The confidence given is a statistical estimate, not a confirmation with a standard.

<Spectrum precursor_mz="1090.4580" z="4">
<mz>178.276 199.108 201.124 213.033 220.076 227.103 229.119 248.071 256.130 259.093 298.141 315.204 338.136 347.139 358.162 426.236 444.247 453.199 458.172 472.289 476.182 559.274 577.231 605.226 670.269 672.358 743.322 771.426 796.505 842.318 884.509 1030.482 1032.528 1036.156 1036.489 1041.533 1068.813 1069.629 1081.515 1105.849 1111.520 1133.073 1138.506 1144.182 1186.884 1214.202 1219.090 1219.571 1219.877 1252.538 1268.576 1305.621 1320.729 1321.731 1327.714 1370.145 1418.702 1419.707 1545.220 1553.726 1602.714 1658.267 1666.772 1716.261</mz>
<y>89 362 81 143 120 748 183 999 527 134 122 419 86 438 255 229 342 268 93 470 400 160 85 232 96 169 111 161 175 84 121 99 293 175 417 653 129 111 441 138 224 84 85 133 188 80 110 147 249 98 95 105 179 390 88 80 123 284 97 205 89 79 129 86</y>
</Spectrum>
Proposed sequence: none found

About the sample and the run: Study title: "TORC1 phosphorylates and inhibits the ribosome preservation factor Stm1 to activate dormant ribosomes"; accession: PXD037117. Species listed for the study: Saccharomyces cerevisiae and Homo sapiens. Sample details: extract: phosphopeptides (Fe(III)-IMAC enrichment). Instrument: Orbitrap Fusion Lumos.